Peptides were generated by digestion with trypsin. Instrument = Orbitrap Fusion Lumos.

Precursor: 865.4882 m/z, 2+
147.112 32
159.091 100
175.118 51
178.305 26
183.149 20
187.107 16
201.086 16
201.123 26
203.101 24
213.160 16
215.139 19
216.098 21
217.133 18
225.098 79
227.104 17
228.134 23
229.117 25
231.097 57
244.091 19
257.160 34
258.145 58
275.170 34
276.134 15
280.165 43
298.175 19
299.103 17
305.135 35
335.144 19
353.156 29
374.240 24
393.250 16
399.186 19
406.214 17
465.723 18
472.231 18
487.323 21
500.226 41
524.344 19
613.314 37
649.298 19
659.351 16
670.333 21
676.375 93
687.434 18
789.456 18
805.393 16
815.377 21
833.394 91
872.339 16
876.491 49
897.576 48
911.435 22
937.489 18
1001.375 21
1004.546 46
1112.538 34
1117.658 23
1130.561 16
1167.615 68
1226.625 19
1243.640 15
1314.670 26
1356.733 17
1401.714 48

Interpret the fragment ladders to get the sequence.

With a charge of 2+, the precursor at m/z 865.4882 amounts to 1728.962 Da as a neutral molecule.

In the y series, reading runs from the C-terminus and begins at water plus a proton (19.018):
y1 147.112: +128.094 = K
y2 275.170: +128.058 = Q
y3 374.240: +99.070 = V
y4 487.323: +113.083 = L/I
y6 687.434: +200.111 = a gap, perhaps L/I + S, or T + V
y8 897.576: +210.142 = a gap, perhaps L/I + P
y10 1117.658: +220.082 = a gap, perhaps G + Y
Whole peptide (MH+) minus the last y ion: 612.31 = an unresolved gap

Take a proton (1.007) as the start and read the b series from the N-terminus:
b2 225.098: +224.091 = a gap, perhaps H + S
b3 353.156: +128.058 = Q
b4 500.226: +147.070 = F
b5 613.314: +113.088 = L/I
b6 670.333: +57.019 = G
b7 833.394: +163.061 = Y
b? 1130.561: +297.167 = an unresolved gap
b? 1243.640: +113.079 = L/I
b? 1356.733: +113.093 = L/I
The gap from the last b ion to the whole peptide (MH+, less water) is 355.23, which corresponds to an unresolved gap

Across the two ladders, b 1130.561 to the complement of y 687.434: 87.02 = S

The steps fix [224.091]QFLGY[210.142]SLLVQK, where a mass stands for residues that they leave open. L = Leu or Ile.

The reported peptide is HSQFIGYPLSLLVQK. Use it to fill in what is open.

HS accounts for the 224.091 gap (calc. 224.091).
PL accounts for the 210.142 gap (calc. 210.137).
Peptide mass: 1728.956 Da (calculated).

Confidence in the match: 99%
Peaks accounted for: 147.112 is y1, 275.170 is y2, 374.240 is y3, 487.323 is y4, 687.434 is y6, 897.576 is y8, 1117.658 is y10, 225.098 is b2, 353.156 is b3, 500.226 is b4, 613.314 is b5, 670.333 is b6, 833.394 is b7, 465.723 is b8(2+), 1130.561 is b10, 1243.640 is b11, 1356.733 is b12, 257.160 is y2-H2O, 258.145 is y2-NH3, 335.144 is b3-H2O, 815.377 is b7-H2O, 1112.538 is b10-H2O, 1226.625 is b11-NH3, 472.231 is a4, 805.393 is a7, 280.165 is int PLS-H2O, 298.175 is int PLS, 524.344 is int PLSLL